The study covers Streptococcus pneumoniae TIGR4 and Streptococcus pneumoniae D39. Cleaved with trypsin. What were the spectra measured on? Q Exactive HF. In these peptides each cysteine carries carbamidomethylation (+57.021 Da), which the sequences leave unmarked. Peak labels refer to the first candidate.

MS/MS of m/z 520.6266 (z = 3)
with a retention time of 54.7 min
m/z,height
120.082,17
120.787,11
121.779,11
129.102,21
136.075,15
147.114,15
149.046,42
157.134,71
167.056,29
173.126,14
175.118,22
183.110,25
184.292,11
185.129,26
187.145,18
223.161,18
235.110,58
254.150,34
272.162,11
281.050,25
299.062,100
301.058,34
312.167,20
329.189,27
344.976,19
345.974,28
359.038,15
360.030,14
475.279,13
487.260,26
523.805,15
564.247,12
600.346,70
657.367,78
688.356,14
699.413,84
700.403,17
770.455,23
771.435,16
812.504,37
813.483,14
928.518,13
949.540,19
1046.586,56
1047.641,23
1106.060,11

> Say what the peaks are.
175.118 = y1 +R; 329.189 = y3 +PG; 487.260 = y5 +GT; 600.346 = y6 +I; 699.413 = y7 +V; 812.504 = y8 +I; 949.540 = y9 +H; 475.279 = y9^2+; 523.805 = y10^2+ +P; 185.129 = b2 +LA; 272.162 = b3 +S; 312.167 = y3-NH3; 254.150 = b3-H2O; 157.134 = a2

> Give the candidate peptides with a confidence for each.
- LASNQPHIVIGTPGR (near certain)

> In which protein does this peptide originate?
DEAD-box ATP-dependent RNA helicase CshB (cshB, A0A0H2UPE7, Streptococcus pneumoniae), residues 118 to 132.

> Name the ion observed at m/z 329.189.
m/z 329.189 corresponds to y3, i.e. the last 3 residues (PGR), charge 1+.

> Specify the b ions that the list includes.
b2 and b3.

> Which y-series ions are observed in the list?
y1, y3, y5, y6, y7, y8, y9 and y10.